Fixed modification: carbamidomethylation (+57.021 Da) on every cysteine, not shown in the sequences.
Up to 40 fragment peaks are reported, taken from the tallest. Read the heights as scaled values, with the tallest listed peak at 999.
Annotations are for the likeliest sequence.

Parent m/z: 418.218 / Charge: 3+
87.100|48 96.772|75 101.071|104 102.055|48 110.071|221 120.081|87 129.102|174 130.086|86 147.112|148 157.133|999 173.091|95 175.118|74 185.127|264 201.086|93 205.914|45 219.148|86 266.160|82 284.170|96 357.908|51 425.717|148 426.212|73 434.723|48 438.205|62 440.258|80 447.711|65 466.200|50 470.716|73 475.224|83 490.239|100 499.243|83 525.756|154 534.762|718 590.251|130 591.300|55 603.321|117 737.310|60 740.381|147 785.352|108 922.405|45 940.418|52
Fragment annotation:
ion	m/z
y1 +K	147.112
y2 +H	284.170
y4 +GV	440.258
y5 +Y	603.321
y6 +H	740.381
y7(2+) +Q	434.723
y8(2+) +E	499.243
y9(2+) +A	534.762
y10(2+) +L	591.300
b2 +AL	185.127
y1-H2O	129.102
y1-NH3	130.086
y2-H2O	266.160
y7-NH3(2+)	426.212
y8-H2O(2+)	490.239
y9-H2O(2+)	525.756
a2	157.133
internal AE-CO	173.091
internal AE	201.086
internal AEQH	466.200
Imm-Q	101.071
Imm-E	102.055
Imm-H	110.071
Best match: ALAEQHYGVHK, 99%
Mods: none
Monoisotopic mass: 1251.6360 Da
Explained intensity: 76%
Bonds covered: 9 of 10
Precursor neutral mass: 1251.632 Da

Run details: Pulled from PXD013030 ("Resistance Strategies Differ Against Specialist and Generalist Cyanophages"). Conditions of this sample: organism: Synechococcus; treatment: cyanophage infection. The protein sample was treated with trypsin for digestion. Fragment spectra were generated by HCD and measured on Q Exactive.